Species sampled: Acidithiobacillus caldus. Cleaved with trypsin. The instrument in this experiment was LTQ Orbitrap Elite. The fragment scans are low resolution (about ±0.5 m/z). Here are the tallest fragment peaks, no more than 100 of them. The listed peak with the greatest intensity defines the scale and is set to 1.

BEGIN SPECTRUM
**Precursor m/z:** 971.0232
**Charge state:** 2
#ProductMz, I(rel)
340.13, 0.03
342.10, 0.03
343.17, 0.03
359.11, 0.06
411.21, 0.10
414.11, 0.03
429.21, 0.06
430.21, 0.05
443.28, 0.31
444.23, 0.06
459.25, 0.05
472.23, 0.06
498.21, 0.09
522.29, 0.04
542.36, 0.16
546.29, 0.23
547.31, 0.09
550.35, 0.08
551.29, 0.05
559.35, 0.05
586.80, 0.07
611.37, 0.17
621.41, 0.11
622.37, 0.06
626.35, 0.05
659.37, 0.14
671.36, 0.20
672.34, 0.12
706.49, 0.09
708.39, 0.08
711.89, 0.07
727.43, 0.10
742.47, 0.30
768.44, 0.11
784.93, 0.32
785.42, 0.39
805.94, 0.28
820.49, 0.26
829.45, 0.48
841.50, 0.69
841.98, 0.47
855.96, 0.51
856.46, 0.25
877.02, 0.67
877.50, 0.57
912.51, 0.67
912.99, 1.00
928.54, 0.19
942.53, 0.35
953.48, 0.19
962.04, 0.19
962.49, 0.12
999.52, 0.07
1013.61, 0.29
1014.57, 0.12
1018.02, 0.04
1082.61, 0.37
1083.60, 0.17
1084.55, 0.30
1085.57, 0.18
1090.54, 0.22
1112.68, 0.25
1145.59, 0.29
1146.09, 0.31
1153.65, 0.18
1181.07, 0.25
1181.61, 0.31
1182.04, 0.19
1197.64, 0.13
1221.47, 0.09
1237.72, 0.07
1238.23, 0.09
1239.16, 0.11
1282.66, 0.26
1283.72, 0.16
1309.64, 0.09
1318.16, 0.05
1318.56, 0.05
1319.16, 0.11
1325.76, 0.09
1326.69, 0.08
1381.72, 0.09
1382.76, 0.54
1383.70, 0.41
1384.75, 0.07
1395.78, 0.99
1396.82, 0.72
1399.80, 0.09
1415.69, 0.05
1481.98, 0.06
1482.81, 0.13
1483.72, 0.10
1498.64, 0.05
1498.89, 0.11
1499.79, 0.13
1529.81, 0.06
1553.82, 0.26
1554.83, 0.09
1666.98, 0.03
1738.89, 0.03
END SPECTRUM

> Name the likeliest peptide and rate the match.
ARQAAITQEIAEISAGAAAV, probability 98%

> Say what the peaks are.
459.25: y6
498.21: b5
546.29: y7
547.31: y7 M+1
611.37: b6
659.37: y8
877.02: b18++
912.51: b19++
962.04: precursor-H2O++
1082.61: b10
1083.60: b10 M+1
1153.65: b11
1282.66: b12
1283.72: b12 M+1
1395.78: b13
1396.82: b13 M+1
1482.81: b14
1483.72: b14 M+1
1553.82: b15
1554.83: b15 M+1

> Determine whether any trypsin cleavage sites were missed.
1, after R2.

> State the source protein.
ATP synthase gamma chain (atpG, A0A1E7YWP7), residues 269 to 288.